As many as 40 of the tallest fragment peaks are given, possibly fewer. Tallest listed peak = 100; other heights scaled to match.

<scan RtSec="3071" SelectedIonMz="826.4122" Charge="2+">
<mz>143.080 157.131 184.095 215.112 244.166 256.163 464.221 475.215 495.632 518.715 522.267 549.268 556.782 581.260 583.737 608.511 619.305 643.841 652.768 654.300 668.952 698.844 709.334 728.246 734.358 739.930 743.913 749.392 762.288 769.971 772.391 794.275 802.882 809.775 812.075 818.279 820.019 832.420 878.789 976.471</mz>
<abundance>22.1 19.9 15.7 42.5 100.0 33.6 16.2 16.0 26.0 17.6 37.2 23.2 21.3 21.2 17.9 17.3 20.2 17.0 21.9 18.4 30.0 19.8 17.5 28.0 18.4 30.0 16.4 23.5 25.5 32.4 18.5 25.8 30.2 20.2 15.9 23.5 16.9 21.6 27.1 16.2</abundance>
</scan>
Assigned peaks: no assignments
Interpretation: not identified
Precursor neutral mass: 1650.810 Da

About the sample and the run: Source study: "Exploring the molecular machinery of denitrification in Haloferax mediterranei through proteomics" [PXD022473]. Species: Haloferax mediterranei ATCC 33500. Recorded for this sample: strain: R-4 (ATCC 33500); material: membrane fraction (detergent micelles); genotype: wild type; treatment: anaerobic with 50 mM nitrate (denitrifying); time: 6 days anaerobic incubation; medium: 20% salt water with 0.5% yeast extract; extract: Triton X-100 solubilised membrane proteins; method: reversed-phase peptide LC, positive ESI QTOF, Auto MS/MS. Enzymatic digestion was performed using trypsin. Fragmentation was done with CID.